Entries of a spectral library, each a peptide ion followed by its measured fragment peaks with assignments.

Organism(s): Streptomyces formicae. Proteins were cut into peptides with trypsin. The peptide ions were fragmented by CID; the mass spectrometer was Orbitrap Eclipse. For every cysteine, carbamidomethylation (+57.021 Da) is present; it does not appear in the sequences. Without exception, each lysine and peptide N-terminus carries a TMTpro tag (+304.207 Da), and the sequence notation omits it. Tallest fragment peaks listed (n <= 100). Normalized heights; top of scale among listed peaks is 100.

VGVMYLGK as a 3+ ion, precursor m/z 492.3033
235.081   2
253.094   76
253.661   2
277.156   1
311.193   9
311.659   2
325.704   1
345.978   1
376.255   2
377.228   2
387.259   1
388.196   2
392.745   9 = y4++
393.241   2 = y4++ isotope
418.190   3
420.240   4
421.195   5
427.704   59
428.213   27
449.221   4
451.319   23 = y1+
452.273   3
453.859   4
454.177   3
464.231   8
464.867   3
470.267   3
474.173   13
476.786   8
483.222   6
483.701   5
484.295   49
486.312   4 = parent-H2O+++
507.311   5
508.347   100 = y2+
509.260   16
512.683   24
513.298   9
522.262   6
523.303   1
531.445   2
548.438   1
560.384   3 = b3+
579.312   1
621.434   5 = y3+
622.336   1
680.182   1
691.419   11 = b4+
692.231   1
692.534   2
839.510   1
853.476   1
854.467   46 = b5+
Est. probability: 0.99